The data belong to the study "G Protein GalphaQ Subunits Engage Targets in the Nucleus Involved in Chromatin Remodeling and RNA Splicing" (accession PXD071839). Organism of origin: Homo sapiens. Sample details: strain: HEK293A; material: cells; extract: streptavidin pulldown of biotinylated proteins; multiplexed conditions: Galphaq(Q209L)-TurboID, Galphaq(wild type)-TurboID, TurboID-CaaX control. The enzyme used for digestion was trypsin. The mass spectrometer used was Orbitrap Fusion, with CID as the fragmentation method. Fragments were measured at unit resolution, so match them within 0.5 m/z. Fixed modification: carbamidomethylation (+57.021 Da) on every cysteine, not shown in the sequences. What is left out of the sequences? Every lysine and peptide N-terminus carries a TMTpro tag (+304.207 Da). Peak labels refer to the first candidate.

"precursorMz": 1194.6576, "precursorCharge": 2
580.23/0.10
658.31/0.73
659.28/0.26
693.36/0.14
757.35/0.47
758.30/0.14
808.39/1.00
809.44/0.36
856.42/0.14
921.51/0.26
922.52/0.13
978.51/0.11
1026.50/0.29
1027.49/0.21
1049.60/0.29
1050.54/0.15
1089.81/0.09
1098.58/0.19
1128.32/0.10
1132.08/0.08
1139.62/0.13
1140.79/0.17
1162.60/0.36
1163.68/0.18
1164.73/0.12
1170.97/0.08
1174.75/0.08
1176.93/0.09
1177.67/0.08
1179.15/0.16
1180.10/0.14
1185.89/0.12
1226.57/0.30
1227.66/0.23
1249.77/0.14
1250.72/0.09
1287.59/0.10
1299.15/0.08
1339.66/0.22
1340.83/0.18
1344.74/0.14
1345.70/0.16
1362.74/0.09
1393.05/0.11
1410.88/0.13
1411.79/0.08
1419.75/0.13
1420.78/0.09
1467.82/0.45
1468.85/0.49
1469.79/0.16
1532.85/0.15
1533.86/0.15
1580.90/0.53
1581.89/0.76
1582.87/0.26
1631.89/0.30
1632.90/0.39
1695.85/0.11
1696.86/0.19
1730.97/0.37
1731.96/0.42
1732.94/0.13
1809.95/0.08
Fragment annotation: 658.31 = y5, 757.35 = y6, 856.42 = y7, 1026.50 = y9, 1139.62 = y10, 1226.57 = y11, 1339.66 = y12, 1410.88 = y13, 1467.82 = y14, 1580.90 = y15, 1695.85 = y16, 580.23 = b3, 693.36 = b4, 808.39 = b5, 921.51 = b6, 978.51 = b7, 1049.60 = b8, 1162.60 = b9, 1249.77 = b10, 1362.74 = b11, 1419.75 = b12, 1532.85 = b13, 1631.89 = b14, 1730.97 = b15, 1344.74 = b11-H2O, 1809.95 = b16-H2O, 1185.89 = precursor-H2O^2+, 659.28 = y5 M+1, 758.30 = y6 M+1, 809.44 = b5 M+1, 922.52 = b6 M+1, 1027.49 = y9 M+1, 1050.54 = b8 M+1, 1163.68 = b9 M+1, 1227.66 = y11 M+1, 1250.72 = b10 M+1, 1340.83 = y12 M+1, 1411.79 = y13 M+1, 1420.78 = b12 M+1, 1468.85 = y14 M+1, 1533.86 = b13 M+1, 1731.96 = b15 M+1
Assignment: SSTLDIGALSLGLVVPCPER
Probability: 99%
Elemental formula: C98[13C]7H179N25[15N]2O33S | Calculated mass: 2387.3055 Da | Share of listed intensity explained: 74% | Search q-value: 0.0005 | Source protein: Rab11 family-interacting protein 1 (RAB11FIP1, Q6WKZ4)